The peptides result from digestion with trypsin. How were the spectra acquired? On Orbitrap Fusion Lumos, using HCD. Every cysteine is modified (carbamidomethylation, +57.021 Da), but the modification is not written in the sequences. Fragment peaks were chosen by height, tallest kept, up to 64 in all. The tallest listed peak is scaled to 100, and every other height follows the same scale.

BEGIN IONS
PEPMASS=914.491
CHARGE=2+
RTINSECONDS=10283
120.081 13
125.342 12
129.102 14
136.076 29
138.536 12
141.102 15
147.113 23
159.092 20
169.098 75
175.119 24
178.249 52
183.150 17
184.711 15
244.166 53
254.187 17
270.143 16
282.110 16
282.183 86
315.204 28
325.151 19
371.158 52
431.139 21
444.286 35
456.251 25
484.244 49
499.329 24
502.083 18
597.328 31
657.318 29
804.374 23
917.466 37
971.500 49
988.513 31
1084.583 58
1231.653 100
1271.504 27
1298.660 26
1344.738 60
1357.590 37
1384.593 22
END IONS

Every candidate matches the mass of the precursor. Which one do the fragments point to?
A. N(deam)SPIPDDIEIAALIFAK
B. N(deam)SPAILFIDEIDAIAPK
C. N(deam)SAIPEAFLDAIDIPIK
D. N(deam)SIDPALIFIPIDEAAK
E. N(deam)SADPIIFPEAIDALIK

It is B, N(deam)SPAILFIDEIDAIAPK. Counting the matched b and y ions gives 1 for A, 11 for B, 3 for C, 1 for D and 1 for E.

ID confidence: 98%
Assigned peaks:
ion	m/z
y1	147.113
y2	244.166
y3	315.204
y5	499.329
y9	971.500
y10	1084.583
y11	1231.653
y12	1344.738
b4	371.158
b5	484.244
b6	597.328
y1-H2O	129.102
b3-H2O	282.110
internal PA-CO	141.102
internal PA	169.098
internal PAI	282.183
F immonium	120.081